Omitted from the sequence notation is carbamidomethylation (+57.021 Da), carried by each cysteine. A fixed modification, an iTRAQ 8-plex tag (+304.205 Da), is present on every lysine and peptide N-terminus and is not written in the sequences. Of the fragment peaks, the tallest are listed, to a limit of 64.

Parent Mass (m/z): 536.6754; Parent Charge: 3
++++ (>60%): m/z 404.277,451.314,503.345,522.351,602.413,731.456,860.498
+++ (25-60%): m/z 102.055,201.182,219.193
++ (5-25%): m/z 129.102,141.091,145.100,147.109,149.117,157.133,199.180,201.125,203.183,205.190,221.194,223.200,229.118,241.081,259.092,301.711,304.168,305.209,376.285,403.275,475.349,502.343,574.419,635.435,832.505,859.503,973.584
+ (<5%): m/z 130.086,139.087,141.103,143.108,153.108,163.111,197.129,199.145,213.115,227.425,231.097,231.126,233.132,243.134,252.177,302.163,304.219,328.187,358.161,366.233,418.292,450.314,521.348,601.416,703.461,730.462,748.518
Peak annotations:
- 451.314: y1 +K
- 522.351: y2 +A
- 635.435: y3 +L
- 748.518: y4 +L
- 404.277: b1 +V
- 503.345: b2 +V
- 602.413: b3 +V
- 731.456: b4 +E
- 860.498: b5 +E
- 973.584: b6 +L
- 376.285: a1
- 475.349: a2
- 574.419: a3
- 703.461: a4
- 832.505: a5
- 199.145: internal-VV
- 229.118: internal-VE
- 231.097: internal-EE-CO
- 241.081: internal-EE-H2O
- 243.134: internal-EL
- 259.092: internal-EE
- 328.187: internal-VVE
- 102.055: E immonium
- 305.209: cleaved tag
Call: VVVEELLAK - firm
Theoretical neutral mass: 1607.0119 Da
Error: -4.7 ppm
Matched intensity: 73%
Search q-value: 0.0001

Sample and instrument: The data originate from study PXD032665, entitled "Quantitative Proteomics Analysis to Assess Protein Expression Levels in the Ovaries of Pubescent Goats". In terms of species, the sample is from Capra hircus. Conditions of this sample: strain: Anhui white goat; material: ovary; itraq mix: prepubertal and pubertal ovaries. The proteins were cleaved with trypsin. These spectra were measured on Q Exactive HF.